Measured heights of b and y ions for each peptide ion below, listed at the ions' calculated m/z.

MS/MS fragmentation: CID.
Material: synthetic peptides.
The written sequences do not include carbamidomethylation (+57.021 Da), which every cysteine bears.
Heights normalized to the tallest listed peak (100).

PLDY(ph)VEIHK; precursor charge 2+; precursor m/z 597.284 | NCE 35
```text
(211.144,13) b2;
(284.172,14) y2;
(326.171,15) b3;
(397.256,20) y3;
(434.702,2) y6++;
(492.215,10) y7++;
(524.231,31) b8++;
(526.298,16) y4;
(548.757,50) y8++;
(569.201,18) b4;
(625.367,13) y5;
(668.269,15) b5;
(797.312,38) b6;
(868.396,22) y6;
(910.396,31) b7;
(983.423,100) y7;
(1047.455,30) b8;
(1096.507,19) y8
```

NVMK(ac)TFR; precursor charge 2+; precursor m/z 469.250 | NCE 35
```text
(175.119,2) y1;
(214.119,25) b2;
(322.187,5) y2;
(345.159,7) b3;
(362.694,24) y5++;
(412.228,7) y6++;
(423.235,11) y3;
(515.265,8) b4;
(593.341,19) y4;
(616.312,3) b5;
(724.381,100) y5;
(763.381,1) b6
```

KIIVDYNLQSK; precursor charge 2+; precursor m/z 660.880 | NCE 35
```text
(234.145,6) y2;
(242.186,8) b2;
(355.270,12) b3;
(362.203,4) y3;
(454.339,17) b4;
(475.287,7) y4;
(569.366,29) b5;
(587.827,3) b10++;
(589.330,10) y5;
(732.429,6) b6;
(752.394,47) y6;
(846.472,5) b7;
(867.421,55) y7;
(959.556,8) b8;
(966.489,68) y8;
(1079.573,100) y9;
(1087.615,10) b9;
(1174.647,7) b10;
(1192.657,45) y10
```